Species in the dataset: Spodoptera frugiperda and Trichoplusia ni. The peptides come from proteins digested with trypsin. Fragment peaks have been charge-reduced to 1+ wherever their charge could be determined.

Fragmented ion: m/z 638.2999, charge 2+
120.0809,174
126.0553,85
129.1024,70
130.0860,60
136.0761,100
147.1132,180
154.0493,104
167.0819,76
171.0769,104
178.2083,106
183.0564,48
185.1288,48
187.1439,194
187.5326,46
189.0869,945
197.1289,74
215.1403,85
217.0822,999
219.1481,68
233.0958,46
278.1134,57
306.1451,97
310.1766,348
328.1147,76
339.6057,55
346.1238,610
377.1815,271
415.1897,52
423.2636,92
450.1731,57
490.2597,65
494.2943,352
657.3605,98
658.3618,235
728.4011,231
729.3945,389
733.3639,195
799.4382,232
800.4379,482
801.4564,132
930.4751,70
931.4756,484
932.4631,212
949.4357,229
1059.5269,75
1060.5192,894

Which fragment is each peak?
y1 +K (147.11); y2 +Y (310.18); y3 +L (423.26); y4 +A (494.29); y5 +Y (657.36); y6 +A (728.40); y7 +A (799.44); y8 +M (930.48); y9 +E (1059.53); b2 +SE (217.08); b3 +E (346.12); y1-H2O (129.10); y1-NH3 (130.09); b3-H2O (328.11); a2 (189.09); AL internal (185.13); AAY internal (306.15); AAYA internal (377.18); immonium Y (136.08)

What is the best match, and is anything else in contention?
SEEMAAYALYK
Confidence: 99%
Alternatives: none